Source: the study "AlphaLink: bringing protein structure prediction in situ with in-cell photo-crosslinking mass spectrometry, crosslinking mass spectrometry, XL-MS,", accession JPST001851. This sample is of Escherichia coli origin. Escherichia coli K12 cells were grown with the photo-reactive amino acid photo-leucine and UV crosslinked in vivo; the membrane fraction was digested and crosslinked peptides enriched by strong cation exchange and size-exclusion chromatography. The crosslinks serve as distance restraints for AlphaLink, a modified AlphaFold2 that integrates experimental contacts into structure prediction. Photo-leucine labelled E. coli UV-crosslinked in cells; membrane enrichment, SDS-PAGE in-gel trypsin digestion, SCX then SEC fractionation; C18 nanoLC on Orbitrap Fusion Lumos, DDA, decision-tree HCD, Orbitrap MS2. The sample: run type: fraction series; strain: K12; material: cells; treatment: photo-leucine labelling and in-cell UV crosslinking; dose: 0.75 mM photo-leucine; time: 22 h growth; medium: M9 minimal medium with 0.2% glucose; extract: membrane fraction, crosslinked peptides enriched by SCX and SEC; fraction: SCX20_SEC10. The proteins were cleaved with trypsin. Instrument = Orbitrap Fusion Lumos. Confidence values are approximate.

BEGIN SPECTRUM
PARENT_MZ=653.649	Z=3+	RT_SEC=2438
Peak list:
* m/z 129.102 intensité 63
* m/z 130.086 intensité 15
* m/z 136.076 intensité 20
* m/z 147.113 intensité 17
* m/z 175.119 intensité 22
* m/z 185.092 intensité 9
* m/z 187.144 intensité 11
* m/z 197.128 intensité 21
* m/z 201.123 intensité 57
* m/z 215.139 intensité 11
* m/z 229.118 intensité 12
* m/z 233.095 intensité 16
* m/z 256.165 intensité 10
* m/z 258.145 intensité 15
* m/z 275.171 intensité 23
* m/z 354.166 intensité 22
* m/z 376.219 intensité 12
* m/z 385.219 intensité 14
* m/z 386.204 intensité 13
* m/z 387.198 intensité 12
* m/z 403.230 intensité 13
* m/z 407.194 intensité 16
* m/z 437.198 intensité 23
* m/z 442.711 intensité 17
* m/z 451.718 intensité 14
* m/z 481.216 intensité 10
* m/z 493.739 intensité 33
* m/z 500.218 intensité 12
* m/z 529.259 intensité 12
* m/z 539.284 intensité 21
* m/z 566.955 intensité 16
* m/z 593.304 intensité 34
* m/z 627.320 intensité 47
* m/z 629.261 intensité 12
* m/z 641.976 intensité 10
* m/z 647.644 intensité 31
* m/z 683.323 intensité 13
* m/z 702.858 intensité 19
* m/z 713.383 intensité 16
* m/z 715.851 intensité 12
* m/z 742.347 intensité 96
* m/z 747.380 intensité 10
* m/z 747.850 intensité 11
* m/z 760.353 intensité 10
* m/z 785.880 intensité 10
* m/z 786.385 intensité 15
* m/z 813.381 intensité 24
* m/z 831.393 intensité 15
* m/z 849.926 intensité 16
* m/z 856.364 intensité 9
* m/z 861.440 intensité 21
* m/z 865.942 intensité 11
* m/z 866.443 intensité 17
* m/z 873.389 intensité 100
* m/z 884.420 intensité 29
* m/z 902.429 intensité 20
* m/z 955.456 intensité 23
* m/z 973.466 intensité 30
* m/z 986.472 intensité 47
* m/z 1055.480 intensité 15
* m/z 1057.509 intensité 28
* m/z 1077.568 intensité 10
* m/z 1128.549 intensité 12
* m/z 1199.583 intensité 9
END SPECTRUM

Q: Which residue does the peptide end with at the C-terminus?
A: Lysine, K.

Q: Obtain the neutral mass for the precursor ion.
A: The expression (m/z − 1.00728) × 3 evaluates to 1957.925 Da.

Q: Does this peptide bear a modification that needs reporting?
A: No, none.

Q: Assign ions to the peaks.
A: 147.11 (y1 +K); 275.17 (y2 +Q); 403.23 (y3 +Q); 627.32 (y5 +SH); 742.35 (y6 +D); 873.39 (y7 +M); 437.20 (y7(2+)); 986.47 (y8 +L); 493.74 (y8(2+)); 1057.51 (y9 +A); 529.26 (y9(2+)); 1128.55 (y10 +A); 1199.58 (y11 +A); 785.88 (y14(2+) +EEL); 849.93 (y15(2+) +K); 566.96 (y15(3+)); 760.35 (b6); 831.39 (b7 +A); 902.43 (b8 +A); 451.72 (b8(2+)); 973.47 (b9 +A); 129.10 (y1-18); 130.09 (y1-17); 258.15 (y2-17); 385.22 (y3-18); 386.20 (y3-17); 856.36 (y7-17); 500.22 (b4-18); 629.26 (b5-18); 813.38 (b7-18); 407.19 (b7-18(2+)); 884.42 (b8-18); 442.71 (b8-18(2+)); 955.46 (b9-18); 233.10 (a2); 647.64 (precursor-18(3+)); 256.17 (internal-LAA); 481.22 (internal-SHQQ); 786.39 (y14(2+) isotope)

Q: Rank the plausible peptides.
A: EMKEELAAALMDSHQQK
Confidence: 99%